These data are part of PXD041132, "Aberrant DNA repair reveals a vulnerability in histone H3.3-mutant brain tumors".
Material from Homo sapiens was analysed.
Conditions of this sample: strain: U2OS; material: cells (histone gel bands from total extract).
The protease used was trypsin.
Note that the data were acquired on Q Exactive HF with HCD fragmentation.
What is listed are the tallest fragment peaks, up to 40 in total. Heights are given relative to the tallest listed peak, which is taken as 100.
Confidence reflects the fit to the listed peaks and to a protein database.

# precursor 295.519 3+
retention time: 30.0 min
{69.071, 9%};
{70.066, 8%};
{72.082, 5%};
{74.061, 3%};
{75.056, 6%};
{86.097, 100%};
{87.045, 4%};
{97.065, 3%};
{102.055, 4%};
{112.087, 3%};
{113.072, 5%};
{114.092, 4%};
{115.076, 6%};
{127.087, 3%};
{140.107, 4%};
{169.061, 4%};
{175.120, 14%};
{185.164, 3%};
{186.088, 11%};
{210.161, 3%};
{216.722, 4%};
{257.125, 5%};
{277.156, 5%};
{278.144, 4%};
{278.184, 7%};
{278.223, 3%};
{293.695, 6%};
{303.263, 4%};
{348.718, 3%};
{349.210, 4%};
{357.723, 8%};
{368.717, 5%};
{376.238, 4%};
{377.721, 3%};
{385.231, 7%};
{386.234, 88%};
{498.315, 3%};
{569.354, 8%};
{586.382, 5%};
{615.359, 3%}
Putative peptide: IGQAIARR
Confidence: moderate
Alternatives: LGQAIARR (very weak)
Annotation for the leading candidate: 175.12 -> y1, 586.38 -> y5, 293.70 -> y5++, 357.72 -> y6++, 386.23 -> y7++, 385.23 -> y3-NH3, 498.32 -> y4-NH3, 569.35 -> y5-NH3, 349.21 -> y6-NH3++, 377.72 -> y7-NH3++, 186.09 -> internal GQ, 257.13 -> internal GQA, 86.10 -> Imm-L/I, 112.09 -> Imm-R-NH3